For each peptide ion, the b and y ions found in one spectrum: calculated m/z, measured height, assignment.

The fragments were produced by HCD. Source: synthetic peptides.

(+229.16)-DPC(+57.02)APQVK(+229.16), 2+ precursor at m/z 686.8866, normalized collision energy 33
(1028.576; 41.0) "y7+"
(997.497; 6.0) "b7+"
(931.523; 2.0) "y6+"
(898.429; 5.0) "b6+"
(771.493; 10.0) "y5+"
(700.456; 49.0) "y4+"
(673.318; 27.0) "b4+"
(603.403; 2.0) "y3+"
(602.281; 9.0) "b3+"
(514.792; 14.0) "y7++"
(475.344; 8.0) "y2+"
(442.250; 2.0) "b2+"
(376.276; 24.0) "y1+"
(350.731; 3.0) "y4++"
(345.197; 100.0) "b1+"

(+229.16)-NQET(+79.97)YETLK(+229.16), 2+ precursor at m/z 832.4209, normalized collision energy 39
(882.513; 30.0) "y5+"
(719.450; 18.0) "y4+"
(601.314; 39.0) "b3+"
(590.407; 37.0) "y3+"
(489.360; 38.0) "y2+"
(472.272; 34.0) "b2+"
(376.276; 100.0) "y1+"
(344.213; 47.0) "b1+"

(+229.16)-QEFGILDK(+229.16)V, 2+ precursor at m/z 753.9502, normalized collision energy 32
(1149.672; 16.0) "y8+"
(1032.556; 50.0) "b7+"
(1020.629; 17.0) "y7+"
(917.529; 10.0) "b6+"
(873.561; 19.0) "y6+"
(816.539; 5.0) "y5+"
(804.445; 21.0) "b5+"
(703.455; 22.0) "y4+"
(695.411; 28.0) "b8++"
(691.361; 14.0) "b4+"
(634.340; 18.0) "b3+"
(590.371; 13.0) "y3+"
(487.271; 40.0) "b2+"
(475.344; 100.0) "y2+"
(358.229; 32.0) "b1+"

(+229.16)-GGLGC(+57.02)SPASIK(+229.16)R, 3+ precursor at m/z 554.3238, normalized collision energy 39
(1204.667; 9.0) "y9+"
(1147.646; 5.0) "y8+"
(1129.587; 3.0) "b10+"
(1016.503; 9.0) "b9+"
(987.615; 8.0) "y7+"
(929.471; 8.0) "b8+"
(900.583; 22.0) "y6+"
(803.530; 8.0) "y5+"
(761.381; 66.0) "b6+"
(743.926; 60.0) "b11++"
(732.493; 8.0) "y4+"
(687.890; 18.0) "y11++"
(674.349; 45.0) "b5+"
(659.379; 14.0) "y10++"
(645.461; 3.0) "y3+"
(602.837; 30.0) "y9++"
(574.326; 9.0) "y8++"
(532.377; 6.0) "y2+"
(514.319; 54.0) "b4+"
(494.311; 17.0) "y7++"
(457.297; 45.0) "b3+"
(450.795; 39.0) "y6++"
(402.269; 2.0) "y5++"
(366.750; 9.0) "y4++"
(344.213; 25.0) "b2+"
(323.234; 4.0) "y3++"
(287.192; 16.0) "b1+"
(266.692; 3.0) "y2++"
(175.119; 100.0) "y1+"

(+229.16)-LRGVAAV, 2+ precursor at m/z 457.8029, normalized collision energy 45
(797.519; 13.9) "b6+"
(726.482; 19.0) "b5+"
(655.445; 6.3) "b4+"
(572.352; 11.4) "y6+"
(556.377; 100.0) "b3+"
(399.263; 22.8) "b6++"
(363.745; 46.8) "b5++"
(343.254; 22.8) "b1+"
(328.226; 20.3) "b4++"
(189.123; 44.3) "y2+"
(118.086; 51.9) "y1+"

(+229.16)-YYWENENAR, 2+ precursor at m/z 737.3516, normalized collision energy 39
(1228.547; 3.0) "b7+"
(1114.504; 7.0) "b6+"
(1081.470; 20.0) "y8+"
(985.462; 15.0) "b5+"
(918.406; 15.0) "y7+"
(871.419; 28.0) "b4+"
(742.376; 32.0) "b3+"
(732.327; 12.0) "y6+"
(603.284; 37.0) "y5+"
(556.297; 73.0) "b2+"
(489.242; 10.0) "y4+"
(393.234; 100.0) "b1+"
(360.199; 52.0) "y3+"
(246.156; 26.0) "y2+"
(175.119; 99.0) "y1+"

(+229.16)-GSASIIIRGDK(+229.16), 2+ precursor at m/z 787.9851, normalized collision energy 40
(1199.695; 26.0) "b10+"
(1027.646; 4.0) "b8+"
(871.545; 21.0) "b7+"
(817.509; 4.0) "y5+"
(758.461; 54.0) "b6+"
(704.425; 4.0) "y4+"
(645.377; 55.0) "b5+"
(600.351; 33.0) "b10++"
(548.324; 33.0) "y3+"
(532.293; 54.0) "b4+"
(491.303; 5.0) "y2+"
(445.261; 21.0) "b3+"
(376.276; 100.0) "y1+"
(374.224; 23.0) "b2+"
(287.192; 18.0) "b1+"

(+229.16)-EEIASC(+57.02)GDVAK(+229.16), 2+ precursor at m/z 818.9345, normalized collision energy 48
(1091.488; 6.0) "b8+"
(965.492; 2.0) "y7+"
(919.439; 1.0) "b6+"
(759.409; 5.0) "b5+"
(718.430; 3.0) "y5+"
(672.377; 14.0) "b4+"
(601.339; 28.0) "b3+"
(546.381; 13.0) "y3+"
(488.255; 100.0) "b2+"
(447.313; 18.0) "y2+"
(376.276; 25.0) "y1+"
(359.213; 64.0) "b1+"

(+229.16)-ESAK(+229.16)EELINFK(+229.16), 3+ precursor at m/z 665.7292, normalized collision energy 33
(1358.793; 3.4) "b8+"
(1245.709; 5.2) "b7+"
(1132.625; 3.4) "b6+"
(1121.640; 5.2) "y7+"
(992.598; 8.6) "y6+"
(863.555; 20.7) "y5+"
(818.987; 27.6) "y10++"
(810.456; 13.8) "b10++"
(775.471; 6.9) "y9++"
(750.471; 29.3) "y4+"
(739.953; 8.6) "y8++"
(736.922; 43.1) "b9++"
(679.900; 67.2) "b8++"
(637.387; 77.6) "y3+"
(623.358; 100.0) "b7++"
(566.816; 98.3) "b6++"
(523.344; 29.3) "y2+"
(517.282; 5.2) "b3+"
(502.295; 32.8) "b5++"
(446.245; 6.9) "b2+"
(437.774; 12.1) "b4++"
(376.276; 31.0) "y1+"
(359.213; 24.1) "b1+"

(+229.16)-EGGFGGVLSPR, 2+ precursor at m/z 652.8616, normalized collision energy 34
(1033.552; 50.0) "b9+"
(946.520; 100.0) "b8+"
(833.435; 100.0) "b7+"
(734.367; 75.0) "b6+"
(359.213; 75.0) "b1+"
(272.172; 50.0) "y2+"
(175.119; 25.0) "y1+"

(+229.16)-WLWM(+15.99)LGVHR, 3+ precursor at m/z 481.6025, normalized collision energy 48
(715.413; 9.0) "b3+"
(581.352; 16.0) "y5+"
(529.334; 63.0) "b2+"
(468.268; 35.0) "y4+"
(416.250; 100.0) "b1+"
(411.246; 8.0) "y3+"
(312.178; 16.0) "y2+"
(234.638; 1.0) "y4++"
(206.127; 1.0) "y3++"
(175.119; 56.0) "y1+"
(156.593; 4.0) "y2++"